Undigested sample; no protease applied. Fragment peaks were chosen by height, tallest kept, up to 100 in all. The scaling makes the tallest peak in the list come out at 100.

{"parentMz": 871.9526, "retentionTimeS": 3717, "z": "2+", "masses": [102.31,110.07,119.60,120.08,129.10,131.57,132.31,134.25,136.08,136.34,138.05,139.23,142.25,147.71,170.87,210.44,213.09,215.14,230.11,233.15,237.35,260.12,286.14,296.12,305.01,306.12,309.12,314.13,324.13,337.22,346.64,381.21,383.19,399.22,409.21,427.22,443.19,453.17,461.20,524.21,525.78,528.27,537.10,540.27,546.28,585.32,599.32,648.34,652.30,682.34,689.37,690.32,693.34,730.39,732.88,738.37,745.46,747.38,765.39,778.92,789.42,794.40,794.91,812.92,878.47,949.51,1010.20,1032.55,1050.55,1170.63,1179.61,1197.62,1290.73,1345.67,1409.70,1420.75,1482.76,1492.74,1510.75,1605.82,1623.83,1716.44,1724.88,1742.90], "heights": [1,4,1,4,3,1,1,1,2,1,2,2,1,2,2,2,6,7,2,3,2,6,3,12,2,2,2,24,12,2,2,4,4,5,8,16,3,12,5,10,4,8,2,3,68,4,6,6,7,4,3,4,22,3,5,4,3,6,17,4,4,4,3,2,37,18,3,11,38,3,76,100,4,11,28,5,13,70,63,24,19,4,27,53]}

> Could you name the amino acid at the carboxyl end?
Threonine (T)

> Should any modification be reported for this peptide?
No.

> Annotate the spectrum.
1197.62 = b11, 1179.61 = b11-H2O, 1492.74 = b14-H2O, 546.28 = y5, 1510.75 = b14, 1742.90 = p, 1050.55 = b10, 878.47 = b8, 1409.70 = b13, 314.13 = PDT internal, 1605.82 = b15-H2O, 693.34 = y6, 1623.83 = b15, 949.51 = b9, 765.39 = b7, 427.22 = PDTL internal, 1482.76 = a14, 324.13 = b3, 453.17 = b4, 296.12 = PDT-H2O internal, 1032.55 = b10-H2O, 524.21 = b5, 528.27 = y5-H2O, 215.14 = y2-H2O, 652.30 = b6, 599.32 = b11(2+), 747.38 = b7-H2O, 213.09 = PD internal, 461.20 = TFPD internal, 1290.73 = y12, 110.07 = immonium H, 794.40 = y7, 120.08 = immonium F, 778.92 = y14(2+), 525.78 = b10(2+), 233.15 = y2, 306.12 = b3-H2O

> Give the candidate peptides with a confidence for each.
DAHEAKLIATFPDTLT, probability 0.99

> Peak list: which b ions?
b3, b4, b5, b6, b7, b8, b9, b10, b11, b13, b14 and b15.

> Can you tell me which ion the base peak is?
The peak at m/z 1197.62 comes from b11, that is, the first 11 residues (DAHEAKLIATF), charge 1+.

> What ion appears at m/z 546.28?
The ion y5 gives the peak at m/z 546.28; it corresponds to the last 5 residues (PDTLT), charge 1+.